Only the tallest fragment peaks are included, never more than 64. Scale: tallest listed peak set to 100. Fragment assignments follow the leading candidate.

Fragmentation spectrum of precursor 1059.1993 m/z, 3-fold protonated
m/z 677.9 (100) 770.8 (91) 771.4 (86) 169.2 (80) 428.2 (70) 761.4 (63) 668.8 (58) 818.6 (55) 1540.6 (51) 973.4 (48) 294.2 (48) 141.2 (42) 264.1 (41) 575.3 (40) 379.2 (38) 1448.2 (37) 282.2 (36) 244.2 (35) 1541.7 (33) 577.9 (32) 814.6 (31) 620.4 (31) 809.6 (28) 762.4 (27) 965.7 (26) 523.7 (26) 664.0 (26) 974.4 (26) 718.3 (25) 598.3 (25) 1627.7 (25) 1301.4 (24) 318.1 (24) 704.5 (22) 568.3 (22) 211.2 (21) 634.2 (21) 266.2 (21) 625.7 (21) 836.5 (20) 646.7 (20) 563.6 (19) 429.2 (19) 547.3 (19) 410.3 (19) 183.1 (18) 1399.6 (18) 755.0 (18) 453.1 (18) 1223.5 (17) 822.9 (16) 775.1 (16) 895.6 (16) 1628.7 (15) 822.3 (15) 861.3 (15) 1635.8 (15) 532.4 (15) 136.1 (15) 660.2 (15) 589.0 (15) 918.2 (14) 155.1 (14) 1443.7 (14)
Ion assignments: 244.2 = y2, 428.2 = y4, 598.3 = y6, 761.4 = y7, 973.4 = y9, 1223.5 = y11, 1443.7 = y13, 1540.6 = y14, 770.8 = y14 2+, 1627.7 = y15, 814.6 = y15 2+, 1301.4 = y23 2+, 1399.6 = y25 2+, 1448.2 = y26 2+, 965.7 = y26 3+, 169.2 = b2, 282.2 = b3, 379.2 = b4, 575.3 = b6, 718.3 = b13 2+, 775.1 = b14 2+, 1635.8 = b15, 818.6 = b15 2+, 895.6 = b17 2+, 410.3 = y4-H2O, 264.1 = b3-H2O, 809.6 = b15-H2O 2+, 141.2 = a2, 547.3 = a6, 136.1 = imm. Y, 429.2 = y4 iso1, 762.4 = y7 iso1, 974.4 = y9 iso1, 1541.7 = y14 iso1, 1628.7 = y15 iso1
Possible peptides:
1. APLPPVPAEK(cam)FAC(cam)LSPGYYSPDYGIPSPK (very low)
2. APLPPVPAEK(cam)FAC(cam)LSPGYYSPDYGLPSPK (very low)

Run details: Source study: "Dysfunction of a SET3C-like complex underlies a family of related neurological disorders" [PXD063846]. Taxon: Mus musculus. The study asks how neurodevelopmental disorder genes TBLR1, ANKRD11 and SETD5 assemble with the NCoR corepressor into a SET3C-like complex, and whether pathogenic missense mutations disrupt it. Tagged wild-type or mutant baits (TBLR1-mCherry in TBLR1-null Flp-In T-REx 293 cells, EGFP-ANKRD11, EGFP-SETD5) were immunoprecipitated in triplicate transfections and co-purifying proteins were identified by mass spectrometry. Proteolytic enzyme: trypsin. Spectra were acquired by HCD fragmentation. Fragment tolerance: 0.5 m/z.